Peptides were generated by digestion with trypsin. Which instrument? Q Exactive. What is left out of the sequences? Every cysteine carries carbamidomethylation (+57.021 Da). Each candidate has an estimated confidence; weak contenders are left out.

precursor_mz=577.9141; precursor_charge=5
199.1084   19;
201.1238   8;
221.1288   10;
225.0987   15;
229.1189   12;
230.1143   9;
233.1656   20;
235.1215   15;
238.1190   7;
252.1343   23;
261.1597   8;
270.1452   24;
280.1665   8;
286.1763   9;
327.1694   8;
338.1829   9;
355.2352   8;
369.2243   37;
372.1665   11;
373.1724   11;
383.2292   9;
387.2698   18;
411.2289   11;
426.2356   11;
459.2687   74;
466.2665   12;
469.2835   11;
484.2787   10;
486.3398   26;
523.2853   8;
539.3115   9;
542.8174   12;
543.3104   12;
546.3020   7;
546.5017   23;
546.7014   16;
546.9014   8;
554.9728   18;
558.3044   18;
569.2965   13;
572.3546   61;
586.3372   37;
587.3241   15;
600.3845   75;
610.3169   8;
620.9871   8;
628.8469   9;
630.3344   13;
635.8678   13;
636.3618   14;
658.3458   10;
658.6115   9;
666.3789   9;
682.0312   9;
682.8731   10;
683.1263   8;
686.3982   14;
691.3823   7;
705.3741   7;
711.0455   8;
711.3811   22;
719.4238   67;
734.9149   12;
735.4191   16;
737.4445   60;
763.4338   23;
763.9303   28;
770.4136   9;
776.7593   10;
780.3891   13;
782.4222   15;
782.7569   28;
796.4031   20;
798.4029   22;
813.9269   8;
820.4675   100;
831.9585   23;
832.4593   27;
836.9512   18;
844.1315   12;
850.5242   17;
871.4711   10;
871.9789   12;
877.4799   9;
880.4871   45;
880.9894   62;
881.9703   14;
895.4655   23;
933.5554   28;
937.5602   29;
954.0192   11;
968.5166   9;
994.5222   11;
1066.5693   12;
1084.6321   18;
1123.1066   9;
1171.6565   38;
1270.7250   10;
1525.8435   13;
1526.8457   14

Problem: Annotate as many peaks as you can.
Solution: 238.1190 = b3-H2O | 252.1343 = int. PTA-H2O | 270.1452 = int. PTA | 286.1763 = int. TAL | 338.1829 = int. LSH | 369.2243 = y6(2+) | 372.1665 = int. SHF | 383.2292 = int. PTAL | 387.2698 = y3 | 469.2835 = y8(2+) | 484.2787 = int. PTALT | 486.3398 = y4 | 523.2853 = b6-H2O | 542.8174 = y9(2+) | 546.3020 = y25(5+) | 546.5017 = y25(5+)+i | 546.7014 = y25(5+)+2i | 546.9014 = y25(5+)+3i | 554.9728 = y15(3+) | 586.3372 = y10(2+) | 587.3241 = y16(3+) | 600.3845 = y5 | 635.8678 = y11(2+) | 682.0312 = y18(3+) | 686.3982 = y12(2+) | 711.0455 = y19(3+) | 734.9149 = y13(2+) | 735.4191 = y13(2+)+i | 737.4445 = y6 | 763.4338 = y14(2+) | 763.9303 = y14(2+)+i | 782.4222 = y21(3+) | 782.7569 = y21(3+)+i | 831.9585 = y15(2+) | 832.4593 = y15(2+)+i | 850.5242 = y7 | 871.4711 = y16-H2O(2+) | 871.9789 = y16-NH3(2+) | 877.4799 = y24(3+) | 880.4871 = y16(2+) | 880.9894 = y16(2+)+i | 937.5602 = y8 | 954.0192 = y17(2+) | 1084.6321 = y9 | 1171.6565 = y10 | 1270.7250 = y11 | 1525.8435 = y14 | 1526.8457 = y14+i

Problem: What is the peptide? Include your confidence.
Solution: GTPTALTLSHFPHGPTVSFSLHNVVLR
ID confidence: secure, 99%
Other candidates: nothing close